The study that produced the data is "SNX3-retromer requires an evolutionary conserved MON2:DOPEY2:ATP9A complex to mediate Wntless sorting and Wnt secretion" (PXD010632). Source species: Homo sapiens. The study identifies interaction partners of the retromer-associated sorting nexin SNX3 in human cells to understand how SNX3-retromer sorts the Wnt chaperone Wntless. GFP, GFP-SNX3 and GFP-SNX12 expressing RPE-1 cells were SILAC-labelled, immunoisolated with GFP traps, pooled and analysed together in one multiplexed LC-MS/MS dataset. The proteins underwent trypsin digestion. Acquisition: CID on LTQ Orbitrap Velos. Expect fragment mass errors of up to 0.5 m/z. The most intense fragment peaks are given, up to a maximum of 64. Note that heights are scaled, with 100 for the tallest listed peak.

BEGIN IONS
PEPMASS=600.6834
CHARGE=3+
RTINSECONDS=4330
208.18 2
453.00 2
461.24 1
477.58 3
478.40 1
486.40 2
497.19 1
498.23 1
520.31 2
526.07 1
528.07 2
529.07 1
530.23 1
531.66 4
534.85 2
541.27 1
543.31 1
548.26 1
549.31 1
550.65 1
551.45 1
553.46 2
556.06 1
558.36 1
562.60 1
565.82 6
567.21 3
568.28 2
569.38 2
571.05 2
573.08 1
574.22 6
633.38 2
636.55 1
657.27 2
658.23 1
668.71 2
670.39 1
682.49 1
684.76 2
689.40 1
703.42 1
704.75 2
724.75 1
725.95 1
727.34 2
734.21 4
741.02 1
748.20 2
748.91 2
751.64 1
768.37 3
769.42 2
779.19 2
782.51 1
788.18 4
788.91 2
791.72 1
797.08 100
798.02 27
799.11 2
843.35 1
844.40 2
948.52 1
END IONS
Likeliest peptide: AK(+8.01)PSYLIDK(+8.01)NLESAVK(+8.01) (very strong)
PTMs: a heavy SILAC label on K2, a heavy SILAC label on K9 and a heavy SILAC label on K16
Molecular formula: C62[13C]18H134N14[15N]6O25
Calculated mass: 1799.0255 Da
Precursor error: +1.6 ppm
Cleavages seen: 3 of 15
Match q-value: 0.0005
Protein: Nck-associated protein 1 (NCKAP1, Q9Y2A7)
Neutral mass: 1799.028 Da
Order not shown by the fragments: A1-K2, P3-L6, I7-K9, N10-K16
Peak assignments:
mz,ion
208.18,b2
567.21,y10(2+)
768.37,y7
769.42,y7 isotope
788.18,y14-H2O(2+)
797.08,y14(2+)